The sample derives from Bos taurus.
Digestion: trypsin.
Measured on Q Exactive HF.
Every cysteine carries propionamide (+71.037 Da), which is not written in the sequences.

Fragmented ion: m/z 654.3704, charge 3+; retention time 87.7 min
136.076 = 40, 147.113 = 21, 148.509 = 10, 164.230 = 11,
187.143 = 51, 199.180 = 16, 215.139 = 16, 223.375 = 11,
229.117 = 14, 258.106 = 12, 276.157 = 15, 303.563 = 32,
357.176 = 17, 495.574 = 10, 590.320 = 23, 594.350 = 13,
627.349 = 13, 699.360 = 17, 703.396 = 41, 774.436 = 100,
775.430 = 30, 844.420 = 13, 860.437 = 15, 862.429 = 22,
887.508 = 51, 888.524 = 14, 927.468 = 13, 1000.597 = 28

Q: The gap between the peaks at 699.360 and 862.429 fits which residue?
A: A gap of 163.069 fits tyrosine (Y), residue mass 163.063.

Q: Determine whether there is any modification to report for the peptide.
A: No, none.

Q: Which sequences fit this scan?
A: {"TIQEVAGYVLIALNTVEK": 0.99}

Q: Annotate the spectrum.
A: y7 774.436, y8 887.508, a2 187.143, y6 703.396, imm. Y 136.076, y9 1000.597, y5 590.320, b8 862.429, y1 147.113, int QEV 357.176, b7 699.360, b2 215.139, y2 276.157, int EV 229.117, b8-18 844.420, int QE 258.106

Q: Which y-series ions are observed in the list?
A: y1, y2, y5, y6, y7, y8 and y9.

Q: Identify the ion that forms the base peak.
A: m/z 774.436 = y7; the last 7 residues (ALNTVEK), charge 1+.